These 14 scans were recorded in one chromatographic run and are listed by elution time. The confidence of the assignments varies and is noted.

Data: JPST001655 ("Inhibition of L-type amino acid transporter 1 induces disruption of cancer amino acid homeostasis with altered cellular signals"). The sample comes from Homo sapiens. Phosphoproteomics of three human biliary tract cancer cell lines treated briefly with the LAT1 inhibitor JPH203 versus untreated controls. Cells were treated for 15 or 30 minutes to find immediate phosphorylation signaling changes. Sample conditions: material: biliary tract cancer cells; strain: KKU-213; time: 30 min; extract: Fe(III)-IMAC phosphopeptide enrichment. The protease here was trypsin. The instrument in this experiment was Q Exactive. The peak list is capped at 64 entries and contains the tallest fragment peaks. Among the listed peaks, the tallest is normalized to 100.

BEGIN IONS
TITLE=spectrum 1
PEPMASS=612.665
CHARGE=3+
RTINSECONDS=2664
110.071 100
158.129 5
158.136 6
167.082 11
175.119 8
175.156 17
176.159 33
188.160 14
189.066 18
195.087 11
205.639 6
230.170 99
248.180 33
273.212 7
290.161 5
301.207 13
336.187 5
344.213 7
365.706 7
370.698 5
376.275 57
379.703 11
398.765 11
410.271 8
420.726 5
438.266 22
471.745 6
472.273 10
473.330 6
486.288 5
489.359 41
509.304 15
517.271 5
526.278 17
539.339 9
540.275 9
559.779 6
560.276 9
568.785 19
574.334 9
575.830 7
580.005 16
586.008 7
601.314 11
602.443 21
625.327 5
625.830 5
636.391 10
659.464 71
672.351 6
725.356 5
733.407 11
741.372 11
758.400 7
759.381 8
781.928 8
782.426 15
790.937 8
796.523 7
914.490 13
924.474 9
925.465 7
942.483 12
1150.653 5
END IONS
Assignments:
376.275 → y1
489.359 → y2
602.443 → y3
659.464 → y4
796.523 → y5
398.765 → y5 2+
336.187 → b4-H3PO4 2+
758.400 → b5-H3PO4
379.703 → b5-H3PO4 2+
942.483 → b7-H3PO4
471.745 → b7-H3PO4 2+
540.275 → b8-H3PO4 2+
568.785 → b9-H3PO4 2+
625.327 → b10-H3PO4 2+
580.005 → parent-H3PO4 3+
195.087 → HG internal
110.071 → imm(H)
230.170 → intact tag
625.830 → b10-H3PO4 2+ iso1
Match: (+229.16)-S(+79.97)RESSPSHGLLK(+229.16)
Est. probability: 55%
Alternatives: (+229.16)-SRES(+79.97)SPSHGLLK(+229.16) (25%); (+229.16)-SRESS(+79.97)PSHGLLK(+229.16) (15%)
The doubt is over which residue is modified.

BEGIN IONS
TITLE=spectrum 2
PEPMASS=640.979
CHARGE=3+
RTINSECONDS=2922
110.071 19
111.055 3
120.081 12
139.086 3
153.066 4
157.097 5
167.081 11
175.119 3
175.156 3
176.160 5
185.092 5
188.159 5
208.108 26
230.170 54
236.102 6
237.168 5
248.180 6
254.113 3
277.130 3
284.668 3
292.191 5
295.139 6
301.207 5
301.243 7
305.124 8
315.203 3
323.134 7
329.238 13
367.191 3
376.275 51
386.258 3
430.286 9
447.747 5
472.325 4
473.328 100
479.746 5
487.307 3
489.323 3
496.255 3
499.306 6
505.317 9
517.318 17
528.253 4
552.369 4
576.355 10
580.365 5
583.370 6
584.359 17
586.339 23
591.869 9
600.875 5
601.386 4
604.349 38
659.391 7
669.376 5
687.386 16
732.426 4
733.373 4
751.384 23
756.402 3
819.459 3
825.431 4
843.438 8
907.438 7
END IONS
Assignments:
376.275 → y1
473.328 → y2
237.168 → y2 2+
601.386 → y3
732.426 → y4
819.459 → y5
329.238 → b1
430.286 → b2
517.318 → b3
604.349 → b4
751.384 → b5
584.359 → y3-NH3
499.306 → b3-H2O
586.339 → b4-H2O
687.386 → b5-CH4SO
733.373 → b5-H2O
907.438 → b7-H3PO4
301.243 → a1
489.323 → a3
576.355 → a4
157.097 → PS-CO internal
167.081 → PS-H2O internal
185.092 → PS internal
230.170 → intact tag
Match: (+229.16)-VTSSM(+15.99)SS(+79.97)PSMQPK(+229.16)
Est. probability: 85%
Alternatives: (+229.16)-VTSSM(+15.99)S(+79.97)SPSMQPK(+229.16) (10%)
The doubt is over which residue is modified.

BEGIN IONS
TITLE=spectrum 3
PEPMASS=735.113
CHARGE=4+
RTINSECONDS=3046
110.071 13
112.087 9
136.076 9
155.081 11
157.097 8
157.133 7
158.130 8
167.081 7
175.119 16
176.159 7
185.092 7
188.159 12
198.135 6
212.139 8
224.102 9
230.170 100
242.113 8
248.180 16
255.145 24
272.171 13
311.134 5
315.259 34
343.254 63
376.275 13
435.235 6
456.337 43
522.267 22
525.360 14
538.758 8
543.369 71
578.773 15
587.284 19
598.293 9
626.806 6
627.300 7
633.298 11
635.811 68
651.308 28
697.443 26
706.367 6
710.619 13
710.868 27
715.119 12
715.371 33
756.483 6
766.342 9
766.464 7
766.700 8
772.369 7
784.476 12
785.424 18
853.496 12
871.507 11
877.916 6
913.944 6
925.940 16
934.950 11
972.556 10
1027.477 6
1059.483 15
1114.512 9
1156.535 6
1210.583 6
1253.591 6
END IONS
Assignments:
175.119 → y1
272.171 → y2
435.235 → y3
522.267 → y4
651.308 → y5
766.342 → y6
538.758 → y9 2+
587.284 → y10 2+
635.811 → y11 2+
343.254 → b1
456.337 → b2
543.369 → b3
697.443 → b5
784.476 → b6
871.507 → b7
972.556 → b8
255.145 → y2-NH3
633.298 → y5-H2O
1059.483 → y9-NH3
1156.535 → y10-NH3
578.773 → y10-NH3 2+
1253.591 → y11-NH3
626.806 → y11-H2O 2+
627.300 → y11-NH3 2+
525.360 → b3-H2O
766.464 → b6-H2O
853.496 → b7-H2O
785.424 → b14-H3PO4 2+
315.259 → a1
756.483 → a6
710.619 → parent-H3PO4 4+
155.081 → PG internal
157.097 → SP-CO internal
167.081 → SP-H2O internal
185.092 → SP internal
224.102 → SPG-H2O internal
242.113 → SPG internal
112.087 → imm(R-NH3)
136.076 → imm(Y)
230.170 → intact tag
710.868 → parent-H3PO4 4+ iso1
Match: (+229.16)-IISPGSSTPSSTRS(+79.97)PPPGRDESYPR
Est. probability: 90%

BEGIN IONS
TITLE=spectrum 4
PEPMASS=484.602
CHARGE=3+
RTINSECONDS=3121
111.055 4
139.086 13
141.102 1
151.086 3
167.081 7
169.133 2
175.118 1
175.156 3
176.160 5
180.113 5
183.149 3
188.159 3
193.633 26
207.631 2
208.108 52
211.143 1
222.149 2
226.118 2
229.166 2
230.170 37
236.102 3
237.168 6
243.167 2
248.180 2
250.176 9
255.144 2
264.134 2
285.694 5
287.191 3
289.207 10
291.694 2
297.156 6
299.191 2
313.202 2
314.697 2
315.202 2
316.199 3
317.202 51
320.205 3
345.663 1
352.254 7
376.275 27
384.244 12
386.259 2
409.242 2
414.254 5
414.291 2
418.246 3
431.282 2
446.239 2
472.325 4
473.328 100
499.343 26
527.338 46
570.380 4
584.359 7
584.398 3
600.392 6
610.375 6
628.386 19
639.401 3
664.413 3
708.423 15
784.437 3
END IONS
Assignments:
376.275 → y1
473.328 → y2
237.168 → y2 2+
570.380 → y3
285.694 → y3 2+
317.202 → b1
414.254 → b2
527.338 → b3
628.386 → b4
639.401 → y4-H3PO4
320.205 → y4-H3PO4 2+
610.375 → b4-H2O
784.437 → b6-H3PO4
289.207 → a1
386.259 → a2
499.343 → a3
600.392 → a4
183.149 → PI-CO internal
211.143 → PI internal
230.170 → intact tag
Match: (+229.16)-SPITSS(+79.97)PPK(+229.16)
Est. probability: 98%

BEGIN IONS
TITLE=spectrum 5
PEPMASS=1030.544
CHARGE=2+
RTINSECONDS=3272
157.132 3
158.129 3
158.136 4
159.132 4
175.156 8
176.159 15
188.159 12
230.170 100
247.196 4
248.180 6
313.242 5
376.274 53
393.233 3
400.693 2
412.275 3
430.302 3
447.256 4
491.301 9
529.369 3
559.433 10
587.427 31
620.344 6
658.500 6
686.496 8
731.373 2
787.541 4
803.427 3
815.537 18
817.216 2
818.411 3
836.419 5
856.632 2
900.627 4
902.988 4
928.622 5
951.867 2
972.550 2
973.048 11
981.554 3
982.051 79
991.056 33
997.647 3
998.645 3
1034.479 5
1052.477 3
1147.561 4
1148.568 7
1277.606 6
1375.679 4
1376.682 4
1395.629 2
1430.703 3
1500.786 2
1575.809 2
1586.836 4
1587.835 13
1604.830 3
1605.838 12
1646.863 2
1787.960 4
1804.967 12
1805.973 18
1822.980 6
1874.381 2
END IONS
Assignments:
376.274 → y1
491.301 → y2
620.344 → y3
836.419 → y5
587.427 → b1
686.496 → b2
815.537 → b3
928.622 → b4
731.373 → y4-H2O
818.411 → y5-H2O
1034.479 → y7-H3PO4
1147.561 → y8-H3PO4
1375.679 → y10-H3PO4
997.647 → b5-H3PO4
1586.836 → b10-H3PO4
559.433 → a1
658.500 → a2
787.541 → a3
900.627 → a4
981.554 → parent-H3PO4 2+
230.170 → intact tag
998.645 → b5-H3PO4 iso1
1376.682 → y10-H3PO4 iso1
Match: (+229.16)-K(+229.16)VELS(+79.97)ESEEDK(+229.16)
Est. probability: 95%

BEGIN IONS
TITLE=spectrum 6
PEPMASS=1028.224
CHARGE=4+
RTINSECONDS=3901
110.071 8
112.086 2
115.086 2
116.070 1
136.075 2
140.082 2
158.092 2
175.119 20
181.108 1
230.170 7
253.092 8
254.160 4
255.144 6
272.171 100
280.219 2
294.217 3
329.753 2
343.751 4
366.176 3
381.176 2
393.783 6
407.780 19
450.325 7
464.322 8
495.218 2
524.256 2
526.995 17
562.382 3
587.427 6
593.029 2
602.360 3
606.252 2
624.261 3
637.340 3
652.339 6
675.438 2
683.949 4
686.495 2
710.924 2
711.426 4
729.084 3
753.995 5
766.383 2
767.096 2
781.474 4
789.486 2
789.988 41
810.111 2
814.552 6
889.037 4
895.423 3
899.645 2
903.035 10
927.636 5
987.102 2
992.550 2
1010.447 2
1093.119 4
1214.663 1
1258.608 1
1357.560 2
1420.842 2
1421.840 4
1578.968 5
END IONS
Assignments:
175.119 → y1
272.171 → y2
524.256 → y4
637.340 → y5
766.383 → y6
895.423 → y7
1010.447 → y8
587.427 → b1
294.217 → b1 2+
686.495 → b2
343.751 → b2 2+
814.552 → b3
407.780 → b3 2+
927.636 → b4
464.322 → b4 2+
562.382 → b6 2+
683.949 → b8 2+
1578.968 → b10
789.988 → b10 2+
526.995 → b10 3+
903.035 → b12 2+
602.360 → b12 3+
158.092 → y1-NH3
254.160 → y2-H2O
255.144 → y2-NH3
1357.560 → y11-H3PO4
675.438 → b8-NH3 2+
781.474 → b10-NH3 2+
1093.119 → b16-H3PO4 2+
1214.663 → b18-H3PO4 2+
899.645 → a4
253.092 → HD internal
366.176 → IHD internal
495.218 → EIHD internal
652.339 → PVSRPD internal
110.071 → imm(H)
112.086 → imm(R-NH3)
136.075 → imm(Y)
230.170 → intact tag
Match: (+229.16)-K(+229.16)VQIPVSRPDPEPVS(+79.97)DNEEDS(+79.97)YDEEIHDPR
Est. probability: 90%
Alternatives: (+229.16)-K(+229.16)VQIPVSRPDPEPVS(+79.97)DNEEDSY(+79.97)DEEIHDPR (5%)
The doubt is over which residue is modified.

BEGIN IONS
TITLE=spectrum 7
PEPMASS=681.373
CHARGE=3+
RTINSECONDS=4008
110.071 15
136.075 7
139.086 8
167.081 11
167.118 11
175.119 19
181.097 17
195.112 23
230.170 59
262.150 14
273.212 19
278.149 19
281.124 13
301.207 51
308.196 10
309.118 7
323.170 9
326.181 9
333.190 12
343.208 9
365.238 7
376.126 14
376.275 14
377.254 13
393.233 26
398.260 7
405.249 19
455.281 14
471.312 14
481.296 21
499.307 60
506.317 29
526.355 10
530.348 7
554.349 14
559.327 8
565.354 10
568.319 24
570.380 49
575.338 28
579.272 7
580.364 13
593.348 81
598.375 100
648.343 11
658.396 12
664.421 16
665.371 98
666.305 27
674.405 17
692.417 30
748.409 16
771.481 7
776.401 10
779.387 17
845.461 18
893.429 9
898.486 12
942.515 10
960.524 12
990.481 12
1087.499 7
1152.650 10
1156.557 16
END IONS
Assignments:
175.119 → y1
343.208 → y3
568.319 → y5
665.371 → y6
333.190 → y6 2+
301.207 → b1
398.260 → b2
499.307 → b3
598.375 → b4
326.181 → y3-NH3
648.343 → y6-NH3
748.409 → y7-H3PO4
845.461 → y8-H3PO4
942.515 → y9-H3PO4
1152.650 → y11-H3PO4
481.296 → b3-H2O
580.364 → b4-H2O
273.212 → a1
471.312 → a3
570.380 → a4
167.118 → PP-CO internal
195.112 → PP internal
308.196 → PPL internal
323.170 → PPQ internal
376.126 → PPT(+79.97) internal
405.249 → PPPL internal
230.170 → intact tag
Match: (+229.16)-APTVPPPLPPT(+79.97)PPQPAR
Est. probability: 99%

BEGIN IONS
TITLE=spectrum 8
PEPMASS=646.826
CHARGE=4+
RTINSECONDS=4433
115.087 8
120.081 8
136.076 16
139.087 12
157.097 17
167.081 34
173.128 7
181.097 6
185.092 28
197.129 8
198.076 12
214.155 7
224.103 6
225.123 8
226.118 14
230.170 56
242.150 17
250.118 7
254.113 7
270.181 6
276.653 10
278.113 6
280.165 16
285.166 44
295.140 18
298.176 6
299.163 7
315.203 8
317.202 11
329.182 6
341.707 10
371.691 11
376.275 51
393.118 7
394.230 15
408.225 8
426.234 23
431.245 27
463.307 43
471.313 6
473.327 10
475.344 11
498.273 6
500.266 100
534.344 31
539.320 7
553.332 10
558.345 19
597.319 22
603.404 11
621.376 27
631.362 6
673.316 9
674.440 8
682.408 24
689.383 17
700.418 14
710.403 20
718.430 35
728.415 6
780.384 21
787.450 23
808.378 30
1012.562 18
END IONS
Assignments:
376.275 → y1
463.307 → y2
534.344 → y3
621.376 → y4
718.430 → y5
317.202 → b1
431.245 → b2
808.378 → b5
700.418 → y5-H2O
787.450 → y6-H3PO4
394.230 → y6-H3PO4 2+
1012.562 → y8-H3PO4
500.266 → b3-H3PO4
597.319 → b4-H3PO4
710.403 → b5-H3PO4
780.384 → a5
157.097 → PS-CO internal
167.081 → PS-H2O internal
185.092 → PS internal
214.155 → IQ-CO internal
226.118 → QP internal
242.150 → IQ internal
280.165 → LPS-H2O internal
298.176 → LPS internal
329.182 → SIQ internal
393.118 → PQS(+79.97) internal
426.234 → PSIQ internal
539.320 → PSIQL internal
230.170 → intact tag
Match: (+229.16)-SNS(+79.97)PLPSIQLQPQS(+79.97)PSASK(+229.16)
Est. probability: 99%

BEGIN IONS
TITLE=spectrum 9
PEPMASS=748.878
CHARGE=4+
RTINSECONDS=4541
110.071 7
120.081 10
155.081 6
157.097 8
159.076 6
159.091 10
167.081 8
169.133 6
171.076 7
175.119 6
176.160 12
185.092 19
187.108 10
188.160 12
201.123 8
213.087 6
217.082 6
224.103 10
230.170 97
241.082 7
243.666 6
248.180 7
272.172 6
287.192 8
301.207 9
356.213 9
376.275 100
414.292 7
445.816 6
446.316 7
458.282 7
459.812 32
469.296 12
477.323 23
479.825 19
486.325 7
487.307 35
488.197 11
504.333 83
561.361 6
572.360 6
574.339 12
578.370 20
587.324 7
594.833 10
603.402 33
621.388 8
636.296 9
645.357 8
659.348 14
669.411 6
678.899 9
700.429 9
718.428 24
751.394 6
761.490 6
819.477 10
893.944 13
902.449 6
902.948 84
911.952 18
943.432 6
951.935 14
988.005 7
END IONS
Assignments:
376.275 → y1
504.333 → y2
603.402 → y3
718.428 → y4
819.477 → y5
287.192 → b1
487.307 → b3
574.339 → b4
951.935 → b15 2+
486.325 → y2-H2O
356.213 → b2-H2O
469.296 → b3-H2O
669.411 → b5-H2O
594.833 → b9-H3PO4 2+
659.348 → b10-H3PO4 2+
751.394 → b12-H3PO4 2+
902.948 → b15-H3PO4 2+
943.432 → b15-NH3 2+
988.005 → b17-H3PO4 2+
157.097 → PS-CO internal
159.076 → GT internal
167.081 → PS-H2O internal
185.092 → PS internal
201.123 → SL internal
217.082 → TD internal
488.197 → PSTSD internal
120.081 → imm(F)
230.170 → intact tag
Match: (+229.16)-GSLSLS(+79.97)FEREPSTSDLGTTDVQK(+229.16)
Est. probability: 60%
Alternatives: (+229.16)-GS(+79.97)LSLSFEREPSTSDLGTTDVQK(+229.16) (35%)
The doubt is over which residue is modified.

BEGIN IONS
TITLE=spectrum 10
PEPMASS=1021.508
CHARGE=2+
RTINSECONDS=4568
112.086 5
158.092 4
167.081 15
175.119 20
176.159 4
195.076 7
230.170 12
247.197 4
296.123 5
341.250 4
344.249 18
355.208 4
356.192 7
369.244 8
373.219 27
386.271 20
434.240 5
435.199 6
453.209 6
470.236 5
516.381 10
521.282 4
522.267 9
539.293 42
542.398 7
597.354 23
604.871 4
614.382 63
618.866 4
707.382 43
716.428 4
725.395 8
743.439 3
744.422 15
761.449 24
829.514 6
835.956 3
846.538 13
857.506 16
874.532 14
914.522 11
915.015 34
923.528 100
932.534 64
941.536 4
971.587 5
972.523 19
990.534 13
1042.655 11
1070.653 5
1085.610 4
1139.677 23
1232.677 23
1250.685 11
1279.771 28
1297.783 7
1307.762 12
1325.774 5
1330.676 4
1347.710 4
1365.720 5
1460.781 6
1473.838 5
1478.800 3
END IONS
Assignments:
175.119 → y1
373.219 → y3
386.271 → b1
614.382 → b3
761.449 → b4
874.532 → b5
971.587 → b6
1070.653 → b7
158.092 → y1-NH3
355.208 → y3-H2O
356.192 → y3-NH3
539.293 → y5-H3PO4
707.382 → y7-H3PO4
597.354 → b3-NH3
743.439 → b4-H2O
744.422 → b4-NH3
857.506 → b5-NH3
1139.677 → b8-H3PO4
618.866 → b9-H3PO4 2+
1307.762 → b10-H3PO4
846.538 → a5
1042.655 → a7
972.523 → parent-H3PO4 2+
112.086 → imm(R-NH3)
230.170 → intact tag
Match: (+229.16)-RIDFIPVS(+79.97)PAPS(+79.97)PTR
Est. probability: 99%

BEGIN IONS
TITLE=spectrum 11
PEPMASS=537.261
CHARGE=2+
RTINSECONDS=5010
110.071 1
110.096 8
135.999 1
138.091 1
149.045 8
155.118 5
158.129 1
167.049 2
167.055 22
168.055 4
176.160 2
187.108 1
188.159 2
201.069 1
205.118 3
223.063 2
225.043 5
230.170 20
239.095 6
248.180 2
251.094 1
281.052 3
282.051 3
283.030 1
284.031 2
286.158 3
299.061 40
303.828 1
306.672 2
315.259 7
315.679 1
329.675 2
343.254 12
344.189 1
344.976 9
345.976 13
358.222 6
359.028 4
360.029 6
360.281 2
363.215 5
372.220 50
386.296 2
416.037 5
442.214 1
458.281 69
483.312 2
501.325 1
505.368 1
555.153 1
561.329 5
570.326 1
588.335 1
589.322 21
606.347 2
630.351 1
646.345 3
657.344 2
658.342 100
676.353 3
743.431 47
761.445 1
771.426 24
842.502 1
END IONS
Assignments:
205.118 → y2
343.254 → b1
458.281 → b2
589.322 → b3
187.108 → y2-H2O
658.342 → b4-H3PO4
771.426 → b5-H3PO4
315.259 → a1
561.329 → a3
230.170 → intact tag
Match: (+229.16)-LDMS(+79.97)LVS
Est. probability: 98%

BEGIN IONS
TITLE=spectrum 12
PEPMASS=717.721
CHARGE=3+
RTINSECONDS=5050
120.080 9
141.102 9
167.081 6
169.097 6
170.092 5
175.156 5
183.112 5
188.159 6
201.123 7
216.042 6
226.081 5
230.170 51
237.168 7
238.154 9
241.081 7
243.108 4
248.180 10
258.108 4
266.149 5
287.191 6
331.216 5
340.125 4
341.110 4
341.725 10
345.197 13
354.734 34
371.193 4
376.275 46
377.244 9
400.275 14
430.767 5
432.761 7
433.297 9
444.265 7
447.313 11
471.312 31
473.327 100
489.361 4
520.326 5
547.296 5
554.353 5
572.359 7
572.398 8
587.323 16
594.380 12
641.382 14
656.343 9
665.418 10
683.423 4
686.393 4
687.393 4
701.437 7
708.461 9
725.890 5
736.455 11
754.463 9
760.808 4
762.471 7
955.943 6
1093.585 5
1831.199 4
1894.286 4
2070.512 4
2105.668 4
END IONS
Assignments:
376.275 → y1
473.327 → y2
237.168 → y2 2+
572.398 → y3
701.437 → y4
287.191 → b1
400.275 → b2
471.312 → b3
572.359 → b4
683.423 → y4-H2O
554.353 → b4-H2O
641.382 → b5-H3PO4
754.463 → b6-H3PO4
371.193 → LQE internal
230.170 → intact tag
Match: (+229.16)-GLATS(+79.97)LQNDLQEVPK(+229.16)
Est. probability: 98%

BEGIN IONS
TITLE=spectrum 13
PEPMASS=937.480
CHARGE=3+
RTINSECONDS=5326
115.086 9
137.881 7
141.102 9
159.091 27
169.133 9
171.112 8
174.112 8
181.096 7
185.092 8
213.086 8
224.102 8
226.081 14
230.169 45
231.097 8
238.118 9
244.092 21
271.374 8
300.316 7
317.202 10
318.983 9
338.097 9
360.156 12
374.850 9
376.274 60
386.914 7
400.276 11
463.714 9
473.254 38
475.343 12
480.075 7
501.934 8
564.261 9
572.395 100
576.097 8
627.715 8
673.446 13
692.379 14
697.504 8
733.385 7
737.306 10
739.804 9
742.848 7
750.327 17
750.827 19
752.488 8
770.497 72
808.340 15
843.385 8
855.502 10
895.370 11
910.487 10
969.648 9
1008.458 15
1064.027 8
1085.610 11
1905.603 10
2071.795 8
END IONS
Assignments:
376.274 → y1
475.343 → y2
572.395 → y3
673.446 → y4
770.497 → y5
1085.610 → y7
317.202 → b1
752.488 → y5-H2O
473.254 → b3-H3PO4
737.306 → b5-H2O
808.340 → b6-H2O
895.370 → b7-H2O
1008.458 → b8-H2O
185.092 → PS internal
213.086 → TE-H2O internal
226.081 → EN-H2O internal
231.097 → TE internal
244.092 → EN internal
159.091 → imm(W)
230.169 → intact tag
Match: (+229.16)-SSS(+79.97)PSASLTENELLWEPTPVK(+229.16)
Est. probability: 70%
Alternatives: (+229.16)-SS(+79.97)SPSASLTENELLWEPTPVK(+229.16) (15%)
The doubt is over which residue is modified.

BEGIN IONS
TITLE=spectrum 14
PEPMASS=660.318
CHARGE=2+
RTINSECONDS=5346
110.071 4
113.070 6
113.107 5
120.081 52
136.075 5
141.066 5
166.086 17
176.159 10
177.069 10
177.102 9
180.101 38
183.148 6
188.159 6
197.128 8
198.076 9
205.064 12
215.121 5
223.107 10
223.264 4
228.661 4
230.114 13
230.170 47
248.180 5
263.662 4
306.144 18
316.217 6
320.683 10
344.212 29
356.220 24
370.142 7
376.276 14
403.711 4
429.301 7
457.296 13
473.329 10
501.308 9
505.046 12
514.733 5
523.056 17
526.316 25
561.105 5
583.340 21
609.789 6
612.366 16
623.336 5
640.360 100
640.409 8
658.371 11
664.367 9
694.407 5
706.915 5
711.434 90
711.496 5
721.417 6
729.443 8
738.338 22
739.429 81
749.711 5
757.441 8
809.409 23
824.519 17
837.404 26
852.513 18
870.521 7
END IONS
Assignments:
376.276 → y1
694.407 → y5
809.409 → y6
344.212 → b1
316.217 → a1
230.170 → intact tag
Match: (+229.16)-NS(+79.97)DSGSSK(+229.16)
Est. probability: 55%
Alternatives: (+229.16)-NSDS(+79.97)GSSK(+229.16) (20%); (+229.16)-NSDSGSS(+79.97)K(+229.16) (10%); other (15%)
The doubt is over which residue is modified.